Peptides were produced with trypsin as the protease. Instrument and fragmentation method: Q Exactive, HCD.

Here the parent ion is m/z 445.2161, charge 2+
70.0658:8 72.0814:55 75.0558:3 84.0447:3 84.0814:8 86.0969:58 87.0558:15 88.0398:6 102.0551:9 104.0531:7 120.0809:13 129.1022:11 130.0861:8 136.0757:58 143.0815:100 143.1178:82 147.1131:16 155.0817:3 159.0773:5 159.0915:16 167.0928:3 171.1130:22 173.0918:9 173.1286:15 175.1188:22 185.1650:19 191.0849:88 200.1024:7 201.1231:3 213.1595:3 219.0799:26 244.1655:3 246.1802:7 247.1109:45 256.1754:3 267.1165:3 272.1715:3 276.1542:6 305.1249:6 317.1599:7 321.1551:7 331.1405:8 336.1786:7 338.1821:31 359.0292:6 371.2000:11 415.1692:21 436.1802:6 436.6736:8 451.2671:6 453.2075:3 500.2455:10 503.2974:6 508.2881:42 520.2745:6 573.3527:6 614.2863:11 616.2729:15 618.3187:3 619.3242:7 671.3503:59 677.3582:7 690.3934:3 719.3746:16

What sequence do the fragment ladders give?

The precursor, m/z 445.2161 with charge state 2+, has neutral mass 888.418 Da.

From the C-terminus, the y series, with water plus one proton (19.018) as its origin:
y1 175.1188: +156.1010 = R
y2 338.1821: +163.0633 = Y
y3 451.2671: +113.0850 = L/I
y4 508.2881: +57.0210 = G
y5 671.3503: +163.0622 = Y
From the last y ion to the intact peptide (MH+): 218.07 = a gap that may be A + M(+15.99), or M + S (this step gives no order)

What the steps support is (218.07 Da)YGLYR; they leave the rest open. L is written for L/I.

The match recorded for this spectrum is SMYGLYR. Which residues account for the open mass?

Gap 218.07 -> SM (218.073)
The peptide's calculated mass is 888.416 Da.

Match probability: 0.99
Labelled peaks: 86.0969 immonium L/I, 104.0531 immonium M, 136.0757 immonium Y, 175.1188 y1, 191.0849 a2, 219.0799 b2, 321.1551 y2-NH3, 336.1786 y5²⁺, 338.1821 y2, 451.2671 y3, 508.2881 y4, 671.3503 y5